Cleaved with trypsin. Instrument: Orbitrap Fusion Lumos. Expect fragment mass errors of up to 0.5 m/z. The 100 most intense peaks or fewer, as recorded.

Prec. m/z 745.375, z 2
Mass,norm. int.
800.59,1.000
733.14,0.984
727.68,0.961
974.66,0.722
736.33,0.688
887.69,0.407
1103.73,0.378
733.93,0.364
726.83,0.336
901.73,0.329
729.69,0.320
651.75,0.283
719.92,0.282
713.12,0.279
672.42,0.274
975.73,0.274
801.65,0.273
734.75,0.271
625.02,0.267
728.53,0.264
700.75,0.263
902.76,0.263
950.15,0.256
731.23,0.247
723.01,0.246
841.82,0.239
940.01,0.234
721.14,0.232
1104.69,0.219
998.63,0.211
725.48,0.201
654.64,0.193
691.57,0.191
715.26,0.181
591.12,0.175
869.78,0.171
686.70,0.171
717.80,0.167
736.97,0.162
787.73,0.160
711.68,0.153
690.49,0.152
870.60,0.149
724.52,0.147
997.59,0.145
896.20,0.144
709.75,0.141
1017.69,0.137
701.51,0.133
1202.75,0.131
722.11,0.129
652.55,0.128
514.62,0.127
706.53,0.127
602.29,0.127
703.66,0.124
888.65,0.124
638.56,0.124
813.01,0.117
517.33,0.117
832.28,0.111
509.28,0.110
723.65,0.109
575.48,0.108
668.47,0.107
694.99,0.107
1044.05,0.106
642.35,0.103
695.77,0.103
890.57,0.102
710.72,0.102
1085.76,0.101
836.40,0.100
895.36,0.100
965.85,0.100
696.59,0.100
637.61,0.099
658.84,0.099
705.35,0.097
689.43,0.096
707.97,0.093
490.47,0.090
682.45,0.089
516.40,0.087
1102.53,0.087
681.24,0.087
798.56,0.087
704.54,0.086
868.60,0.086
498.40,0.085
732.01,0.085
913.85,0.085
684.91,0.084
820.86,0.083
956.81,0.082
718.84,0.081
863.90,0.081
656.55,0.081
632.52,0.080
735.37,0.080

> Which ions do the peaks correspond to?
517.33 y5, 703.66 y7, 800.59 y8, 887.69 y9, 974.66 y10, 1103.73 y11, 1202.75 y12, 516.40 b5, 690.49 b7, 1102.53 b11, 498.40 b5-H2O, 575.48 a6, 736.33 parent-H2O²⁺, 801.65 y8 M+1, 888.65 y9 M+1, 975.73 y10 M+1, 1104.69 y11 M+1

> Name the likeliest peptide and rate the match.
{"STVVESSPGEEAGIK": "99%"}

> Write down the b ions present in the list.
b5, b7 and b11.

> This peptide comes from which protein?
Prokaryotic-type class I peptide chain release factors domain-containing protein (SELMODRAFT_134701, D8T8U9), residues 170 to 184; number of other genes with the same peptide: 1.

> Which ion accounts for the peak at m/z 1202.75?
Ion y12 is the peak at m/z 1202.75: the last 12 residues (VESSPGEEAGIK), charge 1+.

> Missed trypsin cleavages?
No, none.